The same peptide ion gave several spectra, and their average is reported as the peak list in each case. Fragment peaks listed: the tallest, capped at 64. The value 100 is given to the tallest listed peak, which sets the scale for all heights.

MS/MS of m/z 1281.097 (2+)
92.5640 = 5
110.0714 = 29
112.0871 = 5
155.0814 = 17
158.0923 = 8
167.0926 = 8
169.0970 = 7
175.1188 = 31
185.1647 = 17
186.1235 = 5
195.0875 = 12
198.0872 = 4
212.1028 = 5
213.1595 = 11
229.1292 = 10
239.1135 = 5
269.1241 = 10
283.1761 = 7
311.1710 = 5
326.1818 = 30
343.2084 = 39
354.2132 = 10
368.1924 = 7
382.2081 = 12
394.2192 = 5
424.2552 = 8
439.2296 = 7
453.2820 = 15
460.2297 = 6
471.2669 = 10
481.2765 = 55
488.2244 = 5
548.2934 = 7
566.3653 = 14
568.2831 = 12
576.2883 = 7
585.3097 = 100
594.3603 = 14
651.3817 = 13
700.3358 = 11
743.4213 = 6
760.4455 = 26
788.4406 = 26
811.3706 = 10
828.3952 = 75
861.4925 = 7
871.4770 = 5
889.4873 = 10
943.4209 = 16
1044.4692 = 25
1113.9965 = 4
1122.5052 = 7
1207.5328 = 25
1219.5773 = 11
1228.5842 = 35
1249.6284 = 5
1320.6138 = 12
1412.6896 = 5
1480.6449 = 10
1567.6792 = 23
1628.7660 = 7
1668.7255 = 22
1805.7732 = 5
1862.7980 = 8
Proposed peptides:
#1 LVAM[Carbamidomethyl]GGIGHTSC[Carbamidomethyl]LYTDQDNQPAR, probability 90%
#2 LVAMGGIGH[Carbamidomethyl]TSC[Carbamidomethyl]LYTDQDNQPAR, probability 10%
These differ only in where the modification sits.
Bond coverage: 16 of 22; Source protein: Bifunctional aldehyde-alcohol dehydrogenase AdhE (adhE, P0A9Q7); Protein's organism: Escherichia coli; Order not fixed by the main ion series: L1-V2, A3-I7, P21-A22
Ion assignments, taking the likeliest candidate:
110.07  Imm-H
112.09  Imm-R-17
158.09  y1-17
167.09  GH-28 internal
169.10  PA internal
175.12  y1
185.16  a2
195.09  GH internal
213.16  b2
229.13  y2-17
239.11  HT internal
326.18  y3-17
343.21  y3
471.27  y4
585.31  y5
700.34  y6
811.37  y7-17
828.40  y7
943.42  y8
1044.47  y9
1207.53  y10
1320.61  y11
1480.64  y12
1567.68  y13
1668.73  y14
1805.77  y15
1862.80  y16

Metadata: Organism: Escherichia coli. Fragmentation by HCD.